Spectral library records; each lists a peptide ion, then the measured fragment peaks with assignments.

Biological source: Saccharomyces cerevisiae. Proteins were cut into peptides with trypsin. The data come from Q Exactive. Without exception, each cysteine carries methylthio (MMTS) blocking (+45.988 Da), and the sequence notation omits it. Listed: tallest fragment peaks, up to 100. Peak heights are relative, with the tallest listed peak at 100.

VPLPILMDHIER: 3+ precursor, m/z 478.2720
101.07 | 4
104.05 | 49 <imm(M)>
120.08 | 23
129.10 | 27
130.06 | 6
130.09 | 15
132.08 | 6
136.08 | 66
147.11 | 19
159.09 | 33
169.13 | 16 <a2>
170.06 | 4
175.12 | 33 <y1>
183.15 | 84
197.13 | 20 <b2>
201.12 | 6
204.14 | 4
206.10 | 27
211.14 | 33
246.18 | 13
249.16 | 34
251.12 | 92
279.12 | 12
324.23 | 5 <int LPI>
470.30 | 8
487.32 | 6
490.24 | 41
495.83 | 5
514.27 | 5
554.30 | 18 <y4>
562.30 | 26 <y9++>
630.27 | 6
658.26 | 6
659.29 | 6
669.33 | 5 <y5>
676.32 | 100
684.43 | 5
726.43 | 6
729.31 | 32
800.37 | 20 <y6>
823.38 | 53
913.45 | 38 <y7>
Certainty: firm